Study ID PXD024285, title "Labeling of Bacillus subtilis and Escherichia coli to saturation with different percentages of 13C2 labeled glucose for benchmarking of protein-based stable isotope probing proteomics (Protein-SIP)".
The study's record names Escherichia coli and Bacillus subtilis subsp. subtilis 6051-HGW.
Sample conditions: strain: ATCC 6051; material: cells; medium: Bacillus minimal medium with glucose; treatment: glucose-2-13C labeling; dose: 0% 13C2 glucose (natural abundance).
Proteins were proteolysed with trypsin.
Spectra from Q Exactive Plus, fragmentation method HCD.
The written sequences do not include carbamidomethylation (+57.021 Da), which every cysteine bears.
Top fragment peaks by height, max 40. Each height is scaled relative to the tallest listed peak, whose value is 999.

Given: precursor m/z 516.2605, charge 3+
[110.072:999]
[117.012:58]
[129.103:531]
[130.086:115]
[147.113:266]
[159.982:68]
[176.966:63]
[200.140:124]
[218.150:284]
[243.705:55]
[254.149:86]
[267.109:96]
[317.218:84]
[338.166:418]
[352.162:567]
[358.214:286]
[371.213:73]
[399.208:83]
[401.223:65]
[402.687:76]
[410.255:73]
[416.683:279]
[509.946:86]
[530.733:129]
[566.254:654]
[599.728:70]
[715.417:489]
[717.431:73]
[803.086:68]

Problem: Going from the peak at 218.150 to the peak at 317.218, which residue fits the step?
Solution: Between the peaks lies a gap of 99.068, matching valine (V), for which the residue mass is 99.068.

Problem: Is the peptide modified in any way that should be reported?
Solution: Negative.

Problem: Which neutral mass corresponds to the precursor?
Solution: Using (m/z − 1.00728) × 3, the mass is 1545.760 Da.

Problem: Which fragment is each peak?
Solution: 110.072: immonium H, 129.103: y1-H2O+, 130.086: y1-NH3+, 147.113: y1+, 200.140: y2-H2O+, 218.150: y2+, 267.109: b2+, 317.218: y3+, 352.162: b6++, 358.214: y7++, 399.208: internal PMAV, 401.223: internal MAVV, 416.683: b7++, 530.733: b9++, 566.254: b5+, 715.417: y7+

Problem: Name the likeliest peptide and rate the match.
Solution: HEIEGHEPMAVVAK [0.99]

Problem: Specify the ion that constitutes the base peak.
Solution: m/z 110.072 is immonium H: the immonium ion of histidine.